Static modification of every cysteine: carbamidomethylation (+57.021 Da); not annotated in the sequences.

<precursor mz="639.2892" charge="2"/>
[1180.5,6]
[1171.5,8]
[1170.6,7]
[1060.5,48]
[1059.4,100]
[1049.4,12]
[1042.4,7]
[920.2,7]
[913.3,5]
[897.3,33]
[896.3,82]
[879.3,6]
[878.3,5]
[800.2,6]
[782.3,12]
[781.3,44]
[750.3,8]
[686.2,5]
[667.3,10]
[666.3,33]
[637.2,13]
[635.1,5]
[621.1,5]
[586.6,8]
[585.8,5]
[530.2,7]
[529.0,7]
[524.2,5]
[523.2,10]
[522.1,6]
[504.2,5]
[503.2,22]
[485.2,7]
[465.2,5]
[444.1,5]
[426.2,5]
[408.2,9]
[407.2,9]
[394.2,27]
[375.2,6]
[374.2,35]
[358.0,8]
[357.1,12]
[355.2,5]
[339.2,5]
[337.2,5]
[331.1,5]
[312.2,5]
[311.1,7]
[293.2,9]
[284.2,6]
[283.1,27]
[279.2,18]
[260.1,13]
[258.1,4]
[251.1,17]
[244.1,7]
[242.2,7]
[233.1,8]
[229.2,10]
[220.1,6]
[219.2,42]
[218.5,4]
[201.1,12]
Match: AFYDDYENLK, 0.99
Modifications: none; Molecular formula: C59H80N12O20; Theoretical neutral mass: 1276.5612 Da; Precursor error: +2.1 ppm; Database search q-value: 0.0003; Protein: L-Lysine--8-amino-7-oxononanoate transaminase (bioK, P53555); Residues: 301-310; Organism: Bacillus subtilis; Measured neutral mass: 1276.564 Da
Annotation: [(260.1, "y2"), (374.2, "y3"), (503.2, "y4"), (666.3, "y5"), (781.3, "y6"), (896.3, "y7"), (1059.4, "y8"), (530.2, "y8 2+"), (219.2, "b2"), (242.2, "y2-H2O"), (357.1, "y3-NH3"), (485.2, "y4-H2O"), (878.3, "y7-H2O"), (879.3, "y7-NH3"), (1042.4, "y8-NH3"), (201.1, "b2-H2O"), (375.2, "y3 M+1"), (504.2, "y4 M+1"), (667.3, "y5 M+1"), (782.3, "y6 M+1"), (897.3, "y7 M+1"), (1060.5, "y8 M+1")]

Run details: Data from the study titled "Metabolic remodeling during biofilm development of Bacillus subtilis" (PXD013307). The sample under study is from Bacillus subtilis subsp. subtilis NCIB 3610 = ATCC 6051 = DSM 10. Conditions of this sample: strain: NCIB 3610; material: pellicle biofilm cells; time: 32 h. Proteolysis was carried out with trypsin. Peptide fragmentation: HCD. Fragment masses are of low resolution, good to about 0.5 m/z.